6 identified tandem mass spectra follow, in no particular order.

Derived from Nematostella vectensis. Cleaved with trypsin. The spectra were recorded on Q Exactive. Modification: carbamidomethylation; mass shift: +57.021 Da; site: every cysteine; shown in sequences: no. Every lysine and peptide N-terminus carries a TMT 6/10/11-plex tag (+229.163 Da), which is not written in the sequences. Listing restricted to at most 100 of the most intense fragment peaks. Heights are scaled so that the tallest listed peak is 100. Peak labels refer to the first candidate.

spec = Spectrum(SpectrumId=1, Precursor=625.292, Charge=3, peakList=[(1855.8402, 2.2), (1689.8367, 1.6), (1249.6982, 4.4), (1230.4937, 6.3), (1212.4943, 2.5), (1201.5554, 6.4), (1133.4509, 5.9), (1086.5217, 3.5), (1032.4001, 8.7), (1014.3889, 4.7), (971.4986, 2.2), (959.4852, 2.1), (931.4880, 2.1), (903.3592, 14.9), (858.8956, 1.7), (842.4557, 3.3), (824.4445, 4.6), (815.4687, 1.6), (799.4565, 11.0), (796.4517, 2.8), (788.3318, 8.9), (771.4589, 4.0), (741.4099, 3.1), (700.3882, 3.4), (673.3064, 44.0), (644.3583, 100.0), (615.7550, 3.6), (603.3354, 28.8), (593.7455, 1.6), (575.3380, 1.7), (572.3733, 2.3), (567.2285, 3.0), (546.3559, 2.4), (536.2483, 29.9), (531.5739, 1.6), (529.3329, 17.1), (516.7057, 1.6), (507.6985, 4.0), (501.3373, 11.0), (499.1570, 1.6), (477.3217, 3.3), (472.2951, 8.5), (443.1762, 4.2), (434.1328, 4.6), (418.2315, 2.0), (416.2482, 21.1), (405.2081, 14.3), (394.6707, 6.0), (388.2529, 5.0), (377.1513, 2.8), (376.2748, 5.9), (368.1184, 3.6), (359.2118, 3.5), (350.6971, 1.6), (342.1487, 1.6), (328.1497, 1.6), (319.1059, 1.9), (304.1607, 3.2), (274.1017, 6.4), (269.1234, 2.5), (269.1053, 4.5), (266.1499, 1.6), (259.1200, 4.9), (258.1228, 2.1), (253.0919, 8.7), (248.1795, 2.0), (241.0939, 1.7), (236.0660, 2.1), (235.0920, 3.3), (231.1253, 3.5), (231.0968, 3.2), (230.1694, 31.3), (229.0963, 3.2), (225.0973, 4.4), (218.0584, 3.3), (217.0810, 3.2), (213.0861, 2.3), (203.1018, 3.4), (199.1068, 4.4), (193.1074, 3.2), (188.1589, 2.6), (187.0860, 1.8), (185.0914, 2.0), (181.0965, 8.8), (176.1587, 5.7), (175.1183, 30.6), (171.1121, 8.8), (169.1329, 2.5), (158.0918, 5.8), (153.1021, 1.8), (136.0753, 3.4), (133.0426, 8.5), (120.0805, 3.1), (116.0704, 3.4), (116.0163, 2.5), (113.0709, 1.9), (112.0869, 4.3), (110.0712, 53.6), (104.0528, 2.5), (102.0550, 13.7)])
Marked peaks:
| m/z | ion |
|---|---|
| 175.12 | y1 |
| 304.16 | y2 |
| 405.21 | y3 |
| 536.25 | y4 |
| 673.31 | y5 |
| 788.33 | y6 |
| 394.67 | y6^2 |
| 903.36 | y7 |
| 1032.40 | y8 |
| 516.71 | y8^2 |
| 1133.45 | y9 |
| 567.23 | y9^2 |
| 1230.49 | y10 |
| 615.76 | y10^2 |
| 416.25 | b1 |
| 529.33 | b2 |
| 644.36 | b3 |
| 741.41 | b4 |
| 842.46 | b5 |
| 971.50 | b6 |
| 1086.52 | b7 |
| 1201.56 | b8 |
| 158.09 | y1-NH3 |
| 328.15 | y5-H2O^2 |
| 443.18 | y7-H2O^2 |
| 1014.39 | y8-H2O |
| 507.70 | y8-H2O^2 |
| 1212.49 | y10-H2O |
| 824.44 | b5-H2O |
| 388.25 | a1 |
| 501.34 | a2 |
| 171.11 | PT-CO internal |
| 181.10 | PT-H2O internal |
| 185.09 | DP-CO internal |
| 199.11 | PT internal |
| 203.10 | TE-CO internal |
| 213.09 | DP internal |
| 225.10 | DH-CO internal |
| 231.10 | TE internal |
| 253.09 | DH internal |
| 269.11 | HM internal |
| 368.12 | DDH internal |
| 499.16 | DDHM internal |
| 102.06 | immonium E |
| 104.05 | immonium M |
| 110.07 | immonium H |
| 112.09 | immonium R-NH3 |
| 230.17 | tag ion |
Peptide call: WLDPTEDDHMTER, probability 99%
Formula: C77[13C]4H121N20[15N]O28S

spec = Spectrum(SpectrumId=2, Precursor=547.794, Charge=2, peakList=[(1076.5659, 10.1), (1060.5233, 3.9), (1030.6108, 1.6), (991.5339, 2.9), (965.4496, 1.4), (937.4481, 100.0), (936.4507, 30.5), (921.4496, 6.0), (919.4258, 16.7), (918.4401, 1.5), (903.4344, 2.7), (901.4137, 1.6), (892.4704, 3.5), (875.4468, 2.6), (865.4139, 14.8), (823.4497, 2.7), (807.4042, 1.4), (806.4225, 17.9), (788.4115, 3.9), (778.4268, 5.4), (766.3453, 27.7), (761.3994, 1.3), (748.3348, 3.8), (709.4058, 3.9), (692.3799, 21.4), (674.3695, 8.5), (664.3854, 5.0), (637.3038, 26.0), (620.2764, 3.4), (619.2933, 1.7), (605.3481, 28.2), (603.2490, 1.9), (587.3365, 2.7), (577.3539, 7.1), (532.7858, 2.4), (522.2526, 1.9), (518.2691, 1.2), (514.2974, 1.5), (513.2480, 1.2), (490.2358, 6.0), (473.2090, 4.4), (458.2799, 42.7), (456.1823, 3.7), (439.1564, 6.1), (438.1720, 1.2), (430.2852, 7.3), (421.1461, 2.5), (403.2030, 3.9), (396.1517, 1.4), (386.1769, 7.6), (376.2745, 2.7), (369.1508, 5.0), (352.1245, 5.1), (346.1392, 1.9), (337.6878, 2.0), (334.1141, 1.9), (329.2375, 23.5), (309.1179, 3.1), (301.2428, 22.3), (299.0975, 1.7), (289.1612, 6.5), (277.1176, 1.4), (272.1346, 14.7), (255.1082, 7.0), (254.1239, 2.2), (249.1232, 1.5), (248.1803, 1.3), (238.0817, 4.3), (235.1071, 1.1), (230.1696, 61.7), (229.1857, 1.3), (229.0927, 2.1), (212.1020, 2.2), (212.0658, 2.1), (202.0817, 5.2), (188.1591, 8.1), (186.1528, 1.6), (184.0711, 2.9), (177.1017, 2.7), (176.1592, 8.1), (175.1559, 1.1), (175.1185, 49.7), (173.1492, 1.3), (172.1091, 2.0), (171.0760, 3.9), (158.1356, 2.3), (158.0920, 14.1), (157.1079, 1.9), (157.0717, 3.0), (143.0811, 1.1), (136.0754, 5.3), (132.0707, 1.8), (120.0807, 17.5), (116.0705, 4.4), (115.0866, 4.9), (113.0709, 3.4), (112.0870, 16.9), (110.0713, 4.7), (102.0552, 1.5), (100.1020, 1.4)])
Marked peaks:
| m/z | ion |
|---|---|
| 175.12 | y1 |
| 289.16 | y2 |
| 403.20 | y3 |
| 490.24 | y4 |
| 637.30 | y5 |
| 766.35 | y6 |
| 329.24 | b1 |
| 458.28 | b2 |
| 605.35 | b3 |
| 692.38 | b4 |
| 806.42 | b5 |
| 157.11 | y1-H2O |
| 158.09 | y1-NH3 |
| 272.13 | y2-NH3 |
| 386.18 | y3-NH3 |
| 473.21 | y4-NH3 |
| 619.29 | y5-H2O |
| 620.28 | y5-NH3 |
| 748.33 | y6-H2O |
| 587.34 | b3-H2O |
| 674.37 | b4-H2O |
| 788.41 | b5-H2O |
| 903.43 | b6-NH3 |
| 301.24 | a1 |
| 430.29 | a2 |
| 577.35 | a3 |
| 664.39 | a4 |
| 778.43 | a5 |
| 184.07 | SN-H2O internal |
| 202.08 | SN internal |
| 229.09 | NN internal |
| 235.11 | FS internal |
| 249.12 | EF-CO internal |
| 277.12 | EF internal |
| 102.06 | immonium E |
| 112.09 | immonium R-NH3 |
| 120.08 | immonium F |
| 230.17 | tag ion |
Peptide call: VEFSNNR, probability 99%
Formula: C44[13C]4H76N13[15N]O15

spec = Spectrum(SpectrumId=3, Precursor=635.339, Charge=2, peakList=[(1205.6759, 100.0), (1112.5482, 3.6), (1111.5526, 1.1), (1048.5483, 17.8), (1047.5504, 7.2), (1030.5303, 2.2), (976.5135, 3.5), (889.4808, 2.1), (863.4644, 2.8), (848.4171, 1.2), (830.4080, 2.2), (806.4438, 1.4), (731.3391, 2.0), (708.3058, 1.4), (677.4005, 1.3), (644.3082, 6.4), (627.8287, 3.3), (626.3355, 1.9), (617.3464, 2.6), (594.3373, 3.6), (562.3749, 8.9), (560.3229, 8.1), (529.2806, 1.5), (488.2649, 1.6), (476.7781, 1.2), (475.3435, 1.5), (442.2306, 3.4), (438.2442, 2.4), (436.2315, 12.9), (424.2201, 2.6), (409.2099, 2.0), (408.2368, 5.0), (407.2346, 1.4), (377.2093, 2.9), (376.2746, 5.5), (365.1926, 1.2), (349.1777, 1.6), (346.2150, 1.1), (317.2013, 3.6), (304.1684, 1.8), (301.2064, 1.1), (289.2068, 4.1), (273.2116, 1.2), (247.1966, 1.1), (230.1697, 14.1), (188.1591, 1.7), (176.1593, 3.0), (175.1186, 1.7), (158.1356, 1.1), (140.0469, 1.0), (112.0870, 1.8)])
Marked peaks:
| m/z | ion |
|---|---|
| 376.27 | y1 |
| 475.34 | y2 |
| 562.37 | y3 |
| 677.40 | y4 |
| 806.44 | y5 |
| 317.20 | b1 |
| 708.31 | b4 |
| 889.48 | y6-CH4SO |
| 529.28 | b3-CH4SO |
| 644.31 | b4-CH4SO |
| 731.34 | b5-CH4SO |
| 830.41 | b6-CH4SO |
| 289.21 | a1 |
| 626.34 | precursor-H2O^2 |
| 230.17 | tag ion |
Peptide call: SM(+15.99)EDSVK, probability 90%
Formula: C47[13C]8H94N10[15N]2O19S

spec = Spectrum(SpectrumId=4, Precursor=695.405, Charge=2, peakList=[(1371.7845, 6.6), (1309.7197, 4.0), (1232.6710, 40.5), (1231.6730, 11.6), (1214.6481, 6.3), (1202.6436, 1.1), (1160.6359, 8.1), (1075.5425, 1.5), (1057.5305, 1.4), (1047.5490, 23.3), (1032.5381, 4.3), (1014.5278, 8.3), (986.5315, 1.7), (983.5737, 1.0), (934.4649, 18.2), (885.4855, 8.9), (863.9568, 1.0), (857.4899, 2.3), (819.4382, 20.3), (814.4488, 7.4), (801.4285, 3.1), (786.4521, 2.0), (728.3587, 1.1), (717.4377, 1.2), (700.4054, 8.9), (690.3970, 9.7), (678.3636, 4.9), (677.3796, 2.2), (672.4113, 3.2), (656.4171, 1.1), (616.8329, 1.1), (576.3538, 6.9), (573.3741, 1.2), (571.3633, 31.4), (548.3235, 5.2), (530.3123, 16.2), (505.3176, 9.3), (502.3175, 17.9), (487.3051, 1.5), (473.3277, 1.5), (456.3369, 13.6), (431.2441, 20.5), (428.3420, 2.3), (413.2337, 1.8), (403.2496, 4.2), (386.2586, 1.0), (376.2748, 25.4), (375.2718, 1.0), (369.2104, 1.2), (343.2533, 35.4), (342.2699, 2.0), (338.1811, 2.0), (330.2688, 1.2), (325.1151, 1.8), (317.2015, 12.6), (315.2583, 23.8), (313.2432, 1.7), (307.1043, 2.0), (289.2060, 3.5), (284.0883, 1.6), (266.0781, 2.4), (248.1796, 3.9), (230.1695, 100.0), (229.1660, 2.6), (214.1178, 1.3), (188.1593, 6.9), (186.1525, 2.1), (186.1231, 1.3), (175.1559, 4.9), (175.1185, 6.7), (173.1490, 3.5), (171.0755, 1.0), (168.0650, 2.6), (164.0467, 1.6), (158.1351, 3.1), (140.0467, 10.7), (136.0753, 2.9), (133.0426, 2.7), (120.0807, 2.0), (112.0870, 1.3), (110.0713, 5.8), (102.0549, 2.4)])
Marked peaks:
| m/z | ion |
|---|---|
| 376.27 | y1 |
| 505.32 | y2 |
| 576.35 | y3 |
| 690.40 | y4 |
| 819.44 | y5 |
| 934.46 | y6 |
| 1047.55 | y7 |
| 343.25 | b1 |
| 456.34 | b2 |
| 571.36 | b3 |
| 700.41 | b4 |
| 814.45 | b5 |
| 885.49 | b6 |
| 1014.53 | b7 |
| 487.31 | y2-H2O |
| 801.43 | y5-H2O |
| 315.26 | a1 |
| 428.34 | a2 |
| 672.41 | a4 |
| 786.45 | a5 |
| 857.49 | a6 |
| 986.53 | a7 |
| 102.05 | immonium E |
| 230.17 | tag ion |
Peptide call: IIDENAEK, probability 99%
Formula: C55[13C]8H106N12[15N]2O20

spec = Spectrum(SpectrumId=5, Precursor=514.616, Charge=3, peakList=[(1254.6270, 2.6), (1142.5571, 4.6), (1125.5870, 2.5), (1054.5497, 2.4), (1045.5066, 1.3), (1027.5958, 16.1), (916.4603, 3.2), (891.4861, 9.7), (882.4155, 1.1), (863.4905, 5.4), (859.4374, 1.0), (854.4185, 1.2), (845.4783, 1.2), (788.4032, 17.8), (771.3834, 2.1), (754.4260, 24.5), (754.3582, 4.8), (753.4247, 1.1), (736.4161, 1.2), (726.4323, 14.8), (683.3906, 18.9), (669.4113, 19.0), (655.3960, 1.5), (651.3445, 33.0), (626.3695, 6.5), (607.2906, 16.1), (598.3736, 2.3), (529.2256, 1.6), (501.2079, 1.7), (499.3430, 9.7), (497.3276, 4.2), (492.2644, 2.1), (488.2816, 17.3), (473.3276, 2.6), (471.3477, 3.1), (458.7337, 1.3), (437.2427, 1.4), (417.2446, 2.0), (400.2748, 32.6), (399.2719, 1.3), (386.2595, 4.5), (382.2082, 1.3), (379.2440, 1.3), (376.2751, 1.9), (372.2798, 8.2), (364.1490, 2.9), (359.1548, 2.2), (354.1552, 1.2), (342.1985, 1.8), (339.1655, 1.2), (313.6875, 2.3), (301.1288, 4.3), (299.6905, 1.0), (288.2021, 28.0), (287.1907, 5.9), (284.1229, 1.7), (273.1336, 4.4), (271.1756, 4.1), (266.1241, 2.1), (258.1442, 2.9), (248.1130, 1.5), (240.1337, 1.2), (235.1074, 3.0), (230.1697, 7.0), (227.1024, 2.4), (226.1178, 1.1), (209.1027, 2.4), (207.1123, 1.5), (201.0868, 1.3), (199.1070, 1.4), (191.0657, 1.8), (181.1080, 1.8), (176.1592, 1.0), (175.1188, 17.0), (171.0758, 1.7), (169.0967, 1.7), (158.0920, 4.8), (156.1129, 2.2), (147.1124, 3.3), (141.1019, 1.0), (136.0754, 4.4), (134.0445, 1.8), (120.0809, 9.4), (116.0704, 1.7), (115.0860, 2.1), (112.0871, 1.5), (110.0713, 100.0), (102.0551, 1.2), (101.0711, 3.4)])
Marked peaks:
| m/z | ion |
|---|---|
| 175.12 | y1 |
| 288.20 | y2 |
| 417.24 | y3 |
| 488.28 | y4 |
| 651.34 | y5 |
| 788.40 | y6 |
| 859.44 | y7 |
| 916.46 | y8 |
| 458.73 | y8^2 |
| 1045.51 | y9 |
| 1142.56 | y10 |
| 287.19 | b1 |
| 400.27 | b2 |
| 497.33 | b3 |
| 626.37 | b4 |
| 683.39 | b5 |
| 754.43 | b6 |
| 891.49 | b7 |
| 1054.55 | b8 |
| 1125.59 | b9 |
| 1254.63 | b10 |
| 158.09 | y1-NH3 |
| 271.18 | y2-NH3 |
| 771.38 | y6-NH3 |
| 736.42 | b6-H2O |
| 437.24 | b7-H2O^2 |
| 372.28 | a2 |
| 598.37 | a4 |
| 655.40 | a5 |
| 726.43 | a6 |
| 863.49 | a7 |
| 181.11 | AH-CO internal |
| 199.11 | PE-CO internal |
| 201.09 | AE internal |
| 207.11 | YA-CO internal |
| 209.10 | AH internal |
| 227.10 | PE internal |
| 235.11 | YA internal |
| 266.12 | GAH internal |
| 273.13 | HY-CO internal |
| 284.12 | PEG internal |
| 301.13 | HY internal |
| 364.15 | YAE internal |
| 501.21 | HYAE internal |
| 102.06 | immonium E |
| 110.07 | immonium H |
| 112.09 | immonium R-NH3 |
| 136.08 | immonium Y |
| 230.17 | tag ion |
Peptide call: GLPEGAHYAEIR, probability 99%
Formula: C66[13C]4H109N18[15N]O20

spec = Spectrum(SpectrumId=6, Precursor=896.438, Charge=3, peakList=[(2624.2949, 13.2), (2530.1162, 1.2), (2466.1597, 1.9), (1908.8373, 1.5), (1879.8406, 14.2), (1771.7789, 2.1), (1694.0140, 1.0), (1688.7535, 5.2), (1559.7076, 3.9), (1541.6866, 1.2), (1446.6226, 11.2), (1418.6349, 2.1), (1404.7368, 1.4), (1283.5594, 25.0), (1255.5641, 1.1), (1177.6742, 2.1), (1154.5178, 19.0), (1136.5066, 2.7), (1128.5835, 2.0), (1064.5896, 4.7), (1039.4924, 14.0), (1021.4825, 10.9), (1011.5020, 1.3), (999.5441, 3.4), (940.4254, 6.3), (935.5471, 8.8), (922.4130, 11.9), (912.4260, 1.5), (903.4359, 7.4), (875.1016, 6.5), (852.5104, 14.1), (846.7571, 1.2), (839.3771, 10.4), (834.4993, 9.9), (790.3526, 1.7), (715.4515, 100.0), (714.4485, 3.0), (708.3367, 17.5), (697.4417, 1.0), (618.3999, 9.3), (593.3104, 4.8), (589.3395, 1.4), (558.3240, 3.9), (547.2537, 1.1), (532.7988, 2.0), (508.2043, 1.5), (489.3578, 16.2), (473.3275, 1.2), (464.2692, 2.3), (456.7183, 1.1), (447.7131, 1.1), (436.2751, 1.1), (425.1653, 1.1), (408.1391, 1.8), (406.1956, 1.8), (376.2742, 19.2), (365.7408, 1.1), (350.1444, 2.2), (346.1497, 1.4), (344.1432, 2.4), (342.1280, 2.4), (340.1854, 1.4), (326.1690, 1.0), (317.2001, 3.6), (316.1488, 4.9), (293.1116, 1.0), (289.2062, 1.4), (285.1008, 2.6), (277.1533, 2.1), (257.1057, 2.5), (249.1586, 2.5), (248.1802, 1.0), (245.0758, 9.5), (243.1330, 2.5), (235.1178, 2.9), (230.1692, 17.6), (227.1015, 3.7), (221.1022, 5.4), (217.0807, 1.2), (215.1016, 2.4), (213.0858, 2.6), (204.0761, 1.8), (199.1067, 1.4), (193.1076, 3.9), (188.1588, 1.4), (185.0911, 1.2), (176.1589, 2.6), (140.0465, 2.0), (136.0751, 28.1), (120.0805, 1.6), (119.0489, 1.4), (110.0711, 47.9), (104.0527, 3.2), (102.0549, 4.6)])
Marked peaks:
| m/z | ion |
|---|---|
| 376.27 | y1 |
| 489.36 | y2 |
| 618.40 | y3 |
| 715.45 | y4 |
| 852.51 | y5 |
| 999.54 | y6 |
| 1128.58 | y7 |
| 1404.74 | y9 |
| 317.20 | b1 |
| 464.27 | b2 |
| 593.31 | b3 |
| 708.34 | b4 |
| 839.38 | b5 |
| 940.43 | b6 |
| 1039.49 | b7 |
| 1154.52 | b8 |
| 1283.56 | b9 |
| 1446.62 | b10 |
| 1559.71 | b11 |
| 1688.75 | b12 |
| 697.44 | y4-H2O |
| 834.50 | y5-H2O |
| 935.55 | y6-CH4SO |
| 1064.59 | y7-CH4SO |
| 1177.67 | y8-CH4SO |
| 922.41 | b6-H2O |
| 1021.48 | b7-H2O |
| 1136.51 | b8-H2O |
| 1541.69 | b11-H2O |
| 1771.78 | b13-CH4SO |
| 1908.84 | b14-CH4SO |
| 289.21 | a1 |
| 436.28 | a2 |
| 912.43 | a6 |
| 1011.50 | a7 |
| 1255.56 | a9 |
| 1418.63 | a10 |
| 875.10 | precursor-CH4SO^3 |
| 199.11 | PE-CO internal |
| 215.10 | VD internal |
| 217.08 | ED-CO internal |
| 227.10 | PE internal |
| 235.12 | HP internal |
| 243.13 | LE internal |
| 245.08 | ED internal |
| 249.16 | YL-CO internal |
| 257.11 | M(+15.99)H-CO internal |
| 277.15 | YL internal |
| 285.10 | M(+15.99)H internal |
| 293.11 | EY internal |
| 316.15 | TVD internal |
| 340.19 | PEL internal |
| 344.14 | VDE internal |
| 406.20 | EYL internal |
| 408.14 | DEY internal |
| 102.05 | immonium E |
| 104.05 | immonium M |
| 110.07 | immonium H |
| 120.08 | immonium F |
| 136.08 | immonium Y |
| 230.17 | tag ion |
Peptide call: SFEDMTVDEYLEM(+15.99)HPELK, probability 99%
Formula: C113[13C]8H185N23[15N]2O39S2